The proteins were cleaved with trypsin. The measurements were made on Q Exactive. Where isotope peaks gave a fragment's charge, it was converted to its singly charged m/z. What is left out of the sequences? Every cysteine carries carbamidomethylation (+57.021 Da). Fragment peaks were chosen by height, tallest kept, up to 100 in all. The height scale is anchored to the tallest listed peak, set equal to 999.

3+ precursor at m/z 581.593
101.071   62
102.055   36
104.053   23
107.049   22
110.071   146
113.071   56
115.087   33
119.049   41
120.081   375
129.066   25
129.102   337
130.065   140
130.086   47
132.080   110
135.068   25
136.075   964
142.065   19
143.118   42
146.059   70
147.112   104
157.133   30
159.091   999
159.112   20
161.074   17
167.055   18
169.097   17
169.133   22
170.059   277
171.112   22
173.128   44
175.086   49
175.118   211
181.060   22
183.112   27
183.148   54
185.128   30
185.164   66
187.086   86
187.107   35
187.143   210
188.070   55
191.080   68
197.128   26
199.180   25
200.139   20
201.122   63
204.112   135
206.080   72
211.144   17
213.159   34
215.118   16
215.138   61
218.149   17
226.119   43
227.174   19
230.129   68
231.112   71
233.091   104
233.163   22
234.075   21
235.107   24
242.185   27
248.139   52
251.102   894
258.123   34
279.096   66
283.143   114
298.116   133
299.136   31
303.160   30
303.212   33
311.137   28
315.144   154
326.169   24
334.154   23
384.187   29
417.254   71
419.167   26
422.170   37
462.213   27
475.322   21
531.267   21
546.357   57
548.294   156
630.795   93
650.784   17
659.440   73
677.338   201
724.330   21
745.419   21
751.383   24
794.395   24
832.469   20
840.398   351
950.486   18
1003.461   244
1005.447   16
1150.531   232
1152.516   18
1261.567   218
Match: DYWQFYYEMNKR (99%)
PTMs: none; Explained intensity: 58%; Bond coverage: 9 of 11; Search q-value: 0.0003; Precursor neutral mass: 1741.757 Da; Residues the ladder does not order: D1-Y2, W3-Q4
Peak labels:
y1 175.118
y2 303.212
y3 417.254
y4 548.294
y5 677.338
y6 840.398
y7 1003.461
y8 1150.531
b2 279.096
y4-NH3 531.267
y9-NH3 1261.567
y9-H2O^2+ 630.795
y10-NH3^2+ 724.330
a2 251.102
internal-FY-CO 283.143
internal-FY 311.137
internal-WQ 315.144
internal-WQF 462.213
Imm-Q 101.071
Imm-E 102.055
Imm-M 104.053
Imm-F 120.081
Imm-Y 136.075
Imm-W 159.091